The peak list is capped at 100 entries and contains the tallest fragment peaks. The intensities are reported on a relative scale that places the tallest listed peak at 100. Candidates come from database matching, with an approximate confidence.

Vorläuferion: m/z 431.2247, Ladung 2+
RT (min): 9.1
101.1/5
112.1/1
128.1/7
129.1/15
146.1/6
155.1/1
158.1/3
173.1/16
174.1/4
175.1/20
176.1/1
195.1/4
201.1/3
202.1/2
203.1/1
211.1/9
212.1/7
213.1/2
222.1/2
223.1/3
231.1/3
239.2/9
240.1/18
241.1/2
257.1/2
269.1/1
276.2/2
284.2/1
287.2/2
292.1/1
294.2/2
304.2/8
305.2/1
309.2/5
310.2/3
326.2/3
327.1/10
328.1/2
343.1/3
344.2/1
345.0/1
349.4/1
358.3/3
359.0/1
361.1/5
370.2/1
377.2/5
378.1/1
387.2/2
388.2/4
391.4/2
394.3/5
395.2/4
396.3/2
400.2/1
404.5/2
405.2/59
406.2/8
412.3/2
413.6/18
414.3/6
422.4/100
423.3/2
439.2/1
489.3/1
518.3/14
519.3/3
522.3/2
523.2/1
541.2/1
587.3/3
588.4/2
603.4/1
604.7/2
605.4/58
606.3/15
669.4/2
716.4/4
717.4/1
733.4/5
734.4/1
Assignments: 175.1 y1+, 304.2 y2+, 405.2 y3+, 518.3 y4+, 605.4 y5+, 733.4 y6+, 257.1 b2+, 158.1 y1-NH3+, 387.2 y3-H2O+, 388.2 y3-NH3+, 587.3 y5-H2O+, 716.4 y6-NH3+, 239.2 b2-H2O+, 240.1 b2-NH3+, 326.2 b3-H2O+, 327.1 b3-NH3+, 101.1 a1+, 422.4 p-H2O++, 406.2 y3+ isotope, 519.3 y4+ isotope, 606.3 y5+ isotope, 717.4 y6-NH3+ isotope, 734.4 y6+ isotope
ID: QQSITER
Match confidence: confident
Elemental formula: C34H60N12O14 | Mass error: -0.4 ppm | Backbone bonds with an ion: 6 of 6 | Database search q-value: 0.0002 | Protein: S-layer domain protein (Ccel_3397, B8I1Q0)

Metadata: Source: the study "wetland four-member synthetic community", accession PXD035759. Conditions of this sample: organism: Ruminiclostridium cellulolyticum + Desulfovibrio vulgaris + Methanospirillum hungatei + Methanosaeta concilii; strain: H10 + Hildenborough + JF-1 + GP6; material: cells (quad-culture cell pellet); medium: modified VM medium with 10 g/L cellulose. Proteins were subjected to digestion with trypsin. Fragmentation was carried out by HCD, with LTQ Orbitrap Elite as the instrument. The fragment scans are low resolution (about ±0.5 m/z).